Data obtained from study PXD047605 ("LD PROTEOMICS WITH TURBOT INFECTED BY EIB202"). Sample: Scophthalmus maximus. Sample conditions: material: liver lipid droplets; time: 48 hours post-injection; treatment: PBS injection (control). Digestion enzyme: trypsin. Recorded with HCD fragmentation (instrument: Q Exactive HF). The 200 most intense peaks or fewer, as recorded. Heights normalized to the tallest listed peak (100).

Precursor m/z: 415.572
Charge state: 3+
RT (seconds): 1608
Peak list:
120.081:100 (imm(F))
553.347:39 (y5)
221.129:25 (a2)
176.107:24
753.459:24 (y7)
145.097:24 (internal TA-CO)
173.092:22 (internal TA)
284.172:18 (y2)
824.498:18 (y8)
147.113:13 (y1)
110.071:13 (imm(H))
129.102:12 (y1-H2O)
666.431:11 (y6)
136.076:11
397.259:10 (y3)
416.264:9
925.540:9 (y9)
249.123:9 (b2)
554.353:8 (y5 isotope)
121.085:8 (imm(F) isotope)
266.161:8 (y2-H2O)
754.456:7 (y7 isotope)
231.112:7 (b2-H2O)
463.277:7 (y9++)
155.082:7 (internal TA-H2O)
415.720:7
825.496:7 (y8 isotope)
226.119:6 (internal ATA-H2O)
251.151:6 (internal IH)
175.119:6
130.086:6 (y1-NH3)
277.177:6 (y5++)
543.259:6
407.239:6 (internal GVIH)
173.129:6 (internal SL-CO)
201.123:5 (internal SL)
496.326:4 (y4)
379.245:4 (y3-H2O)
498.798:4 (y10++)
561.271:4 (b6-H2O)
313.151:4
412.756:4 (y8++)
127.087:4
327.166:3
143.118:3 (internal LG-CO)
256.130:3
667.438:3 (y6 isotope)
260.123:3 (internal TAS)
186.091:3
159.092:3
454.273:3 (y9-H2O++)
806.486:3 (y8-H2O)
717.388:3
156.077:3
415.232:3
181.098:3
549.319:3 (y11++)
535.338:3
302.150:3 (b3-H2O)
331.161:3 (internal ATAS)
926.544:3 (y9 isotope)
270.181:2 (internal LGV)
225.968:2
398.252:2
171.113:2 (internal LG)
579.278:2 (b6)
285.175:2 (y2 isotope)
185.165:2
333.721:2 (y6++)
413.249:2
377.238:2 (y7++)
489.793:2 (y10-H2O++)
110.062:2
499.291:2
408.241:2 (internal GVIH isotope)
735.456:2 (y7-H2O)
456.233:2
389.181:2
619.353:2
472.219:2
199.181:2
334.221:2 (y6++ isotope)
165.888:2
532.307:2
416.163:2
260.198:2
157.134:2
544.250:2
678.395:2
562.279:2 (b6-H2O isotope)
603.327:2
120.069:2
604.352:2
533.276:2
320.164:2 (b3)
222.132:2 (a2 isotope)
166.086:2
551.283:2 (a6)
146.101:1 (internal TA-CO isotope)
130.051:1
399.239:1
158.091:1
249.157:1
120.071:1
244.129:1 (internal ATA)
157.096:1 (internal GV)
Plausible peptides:
#1 FTATASLGVIHK (near certain, 99%)
PTMs: none
Chemical formula: C57H93N15O16
Intensity explained: 78%
Bonds covered: 11 of 11
Observed mass: 1243.694 Da